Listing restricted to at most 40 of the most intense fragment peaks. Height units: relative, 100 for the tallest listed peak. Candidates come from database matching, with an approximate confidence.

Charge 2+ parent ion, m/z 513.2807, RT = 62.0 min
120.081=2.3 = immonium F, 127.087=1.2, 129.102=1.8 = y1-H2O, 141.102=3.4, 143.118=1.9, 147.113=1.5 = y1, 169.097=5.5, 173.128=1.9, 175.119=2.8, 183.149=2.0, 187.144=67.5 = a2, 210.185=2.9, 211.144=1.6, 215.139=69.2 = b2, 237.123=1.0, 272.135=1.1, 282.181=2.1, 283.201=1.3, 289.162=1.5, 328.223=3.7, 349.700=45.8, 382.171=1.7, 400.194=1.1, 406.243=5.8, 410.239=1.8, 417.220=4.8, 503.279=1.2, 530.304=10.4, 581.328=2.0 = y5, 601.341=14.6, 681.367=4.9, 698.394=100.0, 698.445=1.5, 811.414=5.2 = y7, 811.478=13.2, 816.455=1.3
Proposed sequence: TLTESFSLK, 0.90
Share of listed intensity explained: 38%
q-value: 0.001
Protein: Pre-mrna-processing-splicing factor (A0A0F7STH4)
Protein positions: 1232-1240
Stretches of unproven order: T1-L2, T3-E4, S5-L8
Probably mixed in: TLLPALQNR (2+), giving y1 (175.119), y2 (289.162), b3 (328.223), y3 (417.220), y4 (530.304), y5 (601.341), y6 (698.394), y7 (811.478)

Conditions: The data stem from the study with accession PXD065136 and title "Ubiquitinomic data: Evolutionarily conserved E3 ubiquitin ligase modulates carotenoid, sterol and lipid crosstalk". Organism: Phaffia rhodozyma. Sample conditions: strain: CBS 6938; material: cells; time: 12 h culture; extract: K-ε-GG ubiquitin remnant peptide enrichment. The peptides come from proteins digested with trypsin. MS instrument: Q Exactive HF-X | fragmentation: HCD.